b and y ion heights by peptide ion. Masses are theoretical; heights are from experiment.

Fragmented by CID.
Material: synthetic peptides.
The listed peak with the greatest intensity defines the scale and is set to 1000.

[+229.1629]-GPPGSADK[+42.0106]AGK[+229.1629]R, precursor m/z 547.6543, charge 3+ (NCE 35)
175.12 (30) <y1>
287.19 (90) <b1>
330.72 (30) <y4^2>
384.24 (20) <b2>
415.77 (1000) <y5^2>
473.29 (70) <y6^2>
481.30 (30) <b3>
491.26 (60) <b8^2>
508.81 (40) <y7^2>
526.78 (220) <b9^2>
532.38 (100) <y2>
538.32 (270) <b4>
580.83 (50) <y9^2>
589.40 (20) <y3>
625.35 (40) <b5>
629.36 (70) <y10^2>
660.44 (30) <y4>
677.89 (210) <y11^2>
696.39 (60) <b6>
733.92 (210) <b11^2>
811.41 (390) <b7>
830.54 (30) <y5>

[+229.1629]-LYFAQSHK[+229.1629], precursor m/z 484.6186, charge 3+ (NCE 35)
188.64 (20) <y1^2>
257.17 (480) <y2^2>
300.69 (360) <y3^2>
343.25 (50) <b1>
364.72 (50) <y4^2>
376.28 (1000) <y1>
400.23 (110) <y5^2>
473.77 (80) <y6^2>
506.32 (210) <b2>
513.33 (650) <y2>
538.79 (180) <b7^2>
555.30 (110) <y7^2>
600.37 (570) <y3>
653.39 (600) <b3>
724.42 (510) <b4>
728.43 (40) <y4>
799.46 (20) <y5>
852.48 (310) <b5>
939.51 (230) <b6>

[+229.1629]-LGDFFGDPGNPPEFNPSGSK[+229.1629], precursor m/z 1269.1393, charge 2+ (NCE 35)
515.30 (130) <b3>
520.33 (10) <y3>
662.37 (20) <b4>
704.41 (110) <y5>
809.44 (40) <b5>
818.46 (50) <y6>
866.46 (30) <b6>
965.53 (50) <y7>
981.49 (1000) <b7>
1094.57 (20) <y8>
1135.56 (20) <b9>
1191.62 (40) <y9>
1249.61 (220) <b10>
1288.67 (400) <y10>
1346.66 (20) <b11>
1402.72 (30) <y11>
1459.74 (10) <y12>
1556.79 (790) <y13>
1572.75 (20) <b13>
1671.82 (10) <y14>
1719.82 (20) <b14>
1728.84 (20) <y15>
1833.86 (40) <b15>